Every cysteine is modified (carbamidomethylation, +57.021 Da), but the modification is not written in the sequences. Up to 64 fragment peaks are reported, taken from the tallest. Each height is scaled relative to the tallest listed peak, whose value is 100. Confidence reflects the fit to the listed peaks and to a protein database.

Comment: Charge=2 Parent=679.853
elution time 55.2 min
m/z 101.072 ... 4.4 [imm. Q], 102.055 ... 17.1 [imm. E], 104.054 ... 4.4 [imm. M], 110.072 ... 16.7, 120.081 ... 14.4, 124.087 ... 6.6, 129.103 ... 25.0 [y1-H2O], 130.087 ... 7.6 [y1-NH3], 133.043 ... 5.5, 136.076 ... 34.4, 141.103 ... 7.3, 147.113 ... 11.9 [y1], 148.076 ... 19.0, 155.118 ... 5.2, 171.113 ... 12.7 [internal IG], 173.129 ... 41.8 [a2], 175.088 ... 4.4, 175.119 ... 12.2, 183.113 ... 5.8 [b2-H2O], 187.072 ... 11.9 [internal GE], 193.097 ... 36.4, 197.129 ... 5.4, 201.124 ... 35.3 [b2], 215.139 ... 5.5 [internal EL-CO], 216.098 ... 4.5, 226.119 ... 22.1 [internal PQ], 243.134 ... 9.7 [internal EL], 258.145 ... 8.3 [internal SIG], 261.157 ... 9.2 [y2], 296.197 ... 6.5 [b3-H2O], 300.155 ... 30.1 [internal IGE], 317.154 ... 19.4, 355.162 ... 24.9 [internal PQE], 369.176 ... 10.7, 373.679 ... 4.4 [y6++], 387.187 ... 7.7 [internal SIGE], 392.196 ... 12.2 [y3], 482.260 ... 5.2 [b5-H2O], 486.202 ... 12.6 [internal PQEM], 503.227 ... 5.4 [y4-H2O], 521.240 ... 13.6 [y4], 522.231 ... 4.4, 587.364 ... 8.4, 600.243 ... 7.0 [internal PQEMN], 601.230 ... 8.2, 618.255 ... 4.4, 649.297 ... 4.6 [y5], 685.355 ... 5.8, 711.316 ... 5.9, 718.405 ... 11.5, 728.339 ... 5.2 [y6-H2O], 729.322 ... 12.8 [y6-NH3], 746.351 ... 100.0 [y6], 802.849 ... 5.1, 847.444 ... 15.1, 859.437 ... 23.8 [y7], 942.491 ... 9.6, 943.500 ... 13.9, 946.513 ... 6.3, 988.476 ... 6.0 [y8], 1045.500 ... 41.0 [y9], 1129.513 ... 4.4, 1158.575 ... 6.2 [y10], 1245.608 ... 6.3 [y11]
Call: LSIGELPQEMNK
Probability correct: 99%
Modified residues: none; Elemental formula: C58H99N15O20S; Calculated mass: 1357.6912 Da; Share of listed intensity explained: 65%; Cleavages seen: 11 of 11; Protein: Microsomal triglyceride transfer protein large subunit (MTTP, P55157); Protein positions: 562-573; Taxon: Homo sapiens; Precursor neutral mass: 1357.691 Da

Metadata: In terms of species, the sample is from Homo sapiens. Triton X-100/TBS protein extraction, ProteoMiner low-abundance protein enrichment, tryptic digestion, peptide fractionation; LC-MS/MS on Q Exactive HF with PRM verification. For these spectra the fragmentation method was HCD.